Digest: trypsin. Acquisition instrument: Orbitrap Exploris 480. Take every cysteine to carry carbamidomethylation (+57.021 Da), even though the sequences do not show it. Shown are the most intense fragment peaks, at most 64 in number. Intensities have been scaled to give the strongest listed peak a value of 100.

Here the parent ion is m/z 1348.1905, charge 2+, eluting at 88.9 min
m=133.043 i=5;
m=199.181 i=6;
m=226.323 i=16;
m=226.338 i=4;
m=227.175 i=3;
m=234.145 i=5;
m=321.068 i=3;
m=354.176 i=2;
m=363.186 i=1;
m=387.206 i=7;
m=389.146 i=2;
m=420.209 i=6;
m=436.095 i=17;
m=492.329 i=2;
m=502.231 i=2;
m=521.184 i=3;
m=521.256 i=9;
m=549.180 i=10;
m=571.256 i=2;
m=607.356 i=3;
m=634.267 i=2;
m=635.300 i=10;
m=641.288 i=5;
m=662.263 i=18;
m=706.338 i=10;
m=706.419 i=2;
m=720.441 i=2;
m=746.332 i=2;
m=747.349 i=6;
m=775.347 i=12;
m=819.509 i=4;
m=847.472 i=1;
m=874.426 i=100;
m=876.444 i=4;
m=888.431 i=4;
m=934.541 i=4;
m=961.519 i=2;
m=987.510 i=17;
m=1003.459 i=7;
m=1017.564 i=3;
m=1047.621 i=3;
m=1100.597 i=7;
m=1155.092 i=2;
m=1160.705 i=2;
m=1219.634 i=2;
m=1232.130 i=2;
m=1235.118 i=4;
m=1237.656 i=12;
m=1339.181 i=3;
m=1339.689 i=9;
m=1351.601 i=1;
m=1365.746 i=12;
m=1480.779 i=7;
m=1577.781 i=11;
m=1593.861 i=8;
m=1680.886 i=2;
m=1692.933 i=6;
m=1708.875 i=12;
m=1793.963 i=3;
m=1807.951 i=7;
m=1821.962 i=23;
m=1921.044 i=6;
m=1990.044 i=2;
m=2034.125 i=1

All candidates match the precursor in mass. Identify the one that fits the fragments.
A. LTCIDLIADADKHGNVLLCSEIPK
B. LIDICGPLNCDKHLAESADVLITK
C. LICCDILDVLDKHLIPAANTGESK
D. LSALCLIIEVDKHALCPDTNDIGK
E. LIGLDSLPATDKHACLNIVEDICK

Best fit: C
b and y ions matched: 1 for A, 2 for B, 29 for C, 0 for D and 3 for E.

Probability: 99%
Fragment annotation: 234.145 [y(2)], 363.186 [y(3)], 420.209 [y(4)], 521.256 [y(5)], 635.300 [y(6)], 706.338 [y(7)], 874.426 [y(9)], 987.510 [y(10)], 1100.597 [y(11)], 1237.656 [y(12)], 1365.746 [y(13)], 1480.779 [y(14)], 1593.861 [y(15)], 1692.933 [y(16)], 1807.951 [y(17)], 1921.044 [y(18)], 2034.125 [y(19)], 1017.564 [y(19)^2+], 1155.092 [y(21)^2+], 1235.118 [y(22)^2+], 227.175 [b(2)], 387.206 [b(3)], 662.263 [b(5)], 775.347 [b(6)], 888.431 [b(7)], 1003.459 [b(8)], 1708.875 [b(14)], 1821.962 [b(15)], 1990.044 [b(17)], 1219.634 [y(12)-18], 1577.781 [b(13)-18], 199.181 [a(2)], 634.267 [a(5)], 747.349 [a(6)], 1680.886 [a(14)], 1793.963 [a(15)], 1339.181 [parent-18^2+], 1339.689 [parent-17^2+], 321.068 [internal CC], 354.176 [internal PAAN], 389.146 [internal CDI], 436.095 [internal CCD], 492.329 [internal KHLI], 502.231 [internal CDIL], 549.180 [internal ICCD], 133.043 [immonium C(cam)]